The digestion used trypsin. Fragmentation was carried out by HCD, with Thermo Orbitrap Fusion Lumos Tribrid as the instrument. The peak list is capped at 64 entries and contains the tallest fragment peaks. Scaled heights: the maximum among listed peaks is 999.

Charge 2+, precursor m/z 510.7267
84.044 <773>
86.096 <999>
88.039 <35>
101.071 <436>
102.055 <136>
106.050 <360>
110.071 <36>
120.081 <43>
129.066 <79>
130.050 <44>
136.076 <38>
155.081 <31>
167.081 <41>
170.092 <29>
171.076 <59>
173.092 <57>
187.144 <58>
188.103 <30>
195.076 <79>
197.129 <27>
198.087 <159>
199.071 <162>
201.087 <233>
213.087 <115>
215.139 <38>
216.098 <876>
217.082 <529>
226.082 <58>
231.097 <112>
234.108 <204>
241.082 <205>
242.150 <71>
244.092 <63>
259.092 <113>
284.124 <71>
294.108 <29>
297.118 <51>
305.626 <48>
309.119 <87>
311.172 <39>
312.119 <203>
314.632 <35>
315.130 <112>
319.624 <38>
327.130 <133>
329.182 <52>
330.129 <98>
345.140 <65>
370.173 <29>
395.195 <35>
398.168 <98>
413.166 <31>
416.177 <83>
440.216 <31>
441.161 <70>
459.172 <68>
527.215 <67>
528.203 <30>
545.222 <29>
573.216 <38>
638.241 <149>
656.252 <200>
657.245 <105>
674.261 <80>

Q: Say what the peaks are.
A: {"immonium L/I": 86.10, "y2-H2O": 216.10, "immonium E-H2O": 84.04, "y2-NH3": 217.08, "immonium Q": 101.07, "y1": 106.05, "int EA": 201.09, "b2-H2O": 241.08, "y2": 234.11, "b3-H2O": 312.12, "b6-H2O": 656.25, "a1": 102.06, "int ENT-H2O": 327.13, "b2": 259.09, "int AEN": 315.13, "a2": 231.10, "b3": 330.13, "int AENT": 416.18, "b6": 674.26, "int LQ": 242.15, "b4-H2O": 441.16, "b4": 459.17, "int ENT": 345.14, "int EN": 244.09, "int TL-CO": 187.14, "int EN-H2O": 226.08, "int EA-CO": 173.09, "y3-H2O": 329.18, "int AEN-H2O": 297.12, "int TL": 215.14, "b5": 573.22, "y1-H2O": 88.04, "a5": 545.22, "int TL-H2O": 197.13}

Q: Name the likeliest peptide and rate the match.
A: EEAENTLQS
Probability correct: 99%

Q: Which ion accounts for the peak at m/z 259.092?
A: The signal at m/z 259.092 corresponds to b2, namely the first 2 residues (EE), charge 1+.